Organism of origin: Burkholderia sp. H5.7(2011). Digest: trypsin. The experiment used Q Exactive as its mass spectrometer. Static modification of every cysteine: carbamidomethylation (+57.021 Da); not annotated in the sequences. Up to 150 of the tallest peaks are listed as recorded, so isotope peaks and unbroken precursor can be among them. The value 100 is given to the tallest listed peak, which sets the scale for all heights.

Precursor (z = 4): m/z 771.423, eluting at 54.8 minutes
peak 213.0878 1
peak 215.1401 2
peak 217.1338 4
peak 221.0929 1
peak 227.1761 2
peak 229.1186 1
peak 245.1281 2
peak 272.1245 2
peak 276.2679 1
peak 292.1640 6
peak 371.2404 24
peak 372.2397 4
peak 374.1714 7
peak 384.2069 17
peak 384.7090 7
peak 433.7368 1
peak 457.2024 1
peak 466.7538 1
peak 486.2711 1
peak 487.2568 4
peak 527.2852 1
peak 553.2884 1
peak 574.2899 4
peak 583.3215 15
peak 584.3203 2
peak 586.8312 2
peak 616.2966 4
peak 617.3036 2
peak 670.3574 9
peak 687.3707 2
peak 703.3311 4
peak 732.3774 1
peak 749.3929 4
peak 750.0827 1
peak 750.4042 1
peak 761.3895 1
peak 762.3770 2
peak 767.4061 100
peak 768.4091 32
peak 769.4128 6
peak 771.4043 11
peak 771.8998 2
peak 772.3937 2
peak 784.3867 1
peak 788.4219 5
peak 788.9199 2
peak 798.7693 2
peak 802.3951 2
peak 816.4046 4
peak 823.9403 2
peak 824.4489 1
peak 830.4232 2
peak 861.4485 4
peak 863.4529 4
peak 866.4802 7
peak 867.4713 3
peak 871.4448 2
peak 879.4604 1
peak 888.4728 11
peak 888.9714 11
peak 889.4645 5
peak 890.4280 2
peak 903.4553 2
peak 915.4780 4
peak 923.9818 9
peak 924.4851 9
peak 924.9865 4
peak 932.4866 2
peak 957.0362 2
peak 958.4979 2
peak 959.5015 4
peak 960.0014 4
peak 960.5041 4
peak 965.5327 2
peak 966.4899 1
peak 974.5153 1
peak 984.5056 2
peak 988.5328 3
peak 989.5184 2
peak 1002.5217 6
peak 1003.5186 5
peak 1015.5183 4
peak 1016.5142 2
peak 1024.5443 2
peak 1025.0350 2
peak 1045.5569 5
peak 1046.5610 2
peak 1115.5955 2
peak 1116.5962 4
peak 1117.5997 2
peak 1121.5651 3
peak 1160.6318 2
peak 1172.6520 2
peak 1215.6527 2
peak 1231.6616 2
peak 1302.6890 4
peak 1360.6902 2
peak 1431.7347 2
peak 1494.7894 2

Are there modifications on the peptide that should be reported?
None.

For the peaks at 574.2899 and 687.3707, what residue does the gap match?
The distance between the peaks is 113.0808, which fits the residue mass of leucine or isoleucine (L/I), 113.0841.

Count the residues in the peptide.
Number of residues: 29.

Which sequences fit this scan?
LSPFELESVLIEHPAIAEAAVVPSPDPVR
Match confidence: very strong, 99%
Lower-ranked matches: none in contention

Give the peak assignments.
- 213.0878: internal PD
- 217.1338: internal PF-CO
- 227.1761: internal LI
- 245.1281: internal PF
- 272.1245: internal AEA
- 292.1640: y5^2+
- 371.2404: y3
- 374.1714: internal PFE
- 384.2069: y7^2+
- 384.7090: y7^2+ isotope
- 433.7368: y8^2+
- 486.2711: y4
- 487.2568: internal PFEL
- 574.2899: b5
- 583.3215: y5
- 584.3203: y5 isotope
- 616.2966: internal PFELE
- 617.3036: internal PFELE isotope
- 670.3574: y6
- 687.3707: b6
- 703.3311: internal PFELES
- 749.3929: y7-H2O
- 767.4061: y7
- 768.4091: y7 isotope
- 769.4128: y7 2nd isotope
- 788.4219: a7
- 816.4046: b7
- 863.4529: y17^2+
- 866.4802: y8
- 879.4604: b16-H2O^2+
- 888.4728: b16^2+
- 888.9714: b16^2+ isotope
- 903.4553: b8
- 965.5327: y9
- 974.5153: a9
- 984.5056: b9-H2O
- 988.5328: b18^2+
- 1002.5217: b9
- 1003.5186: b9 isotope
- 1115.5955: b10
- 1494.7894: b13

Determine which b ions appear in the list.
b5, b6, b7, b8, b9, b10, b13, b16 and b18.

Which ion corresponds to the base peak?
The peak at m/z 767.4061 is assigned to y7, which represents the last 7 residues (PSPDPVR), charge 1+.

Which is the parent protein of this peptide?
AMP-dependent synthetase (CO711_25130, A0ABN5D375, Burkholderia cepacia), residues 452 to 480; it is shared, with other genes numbering 10.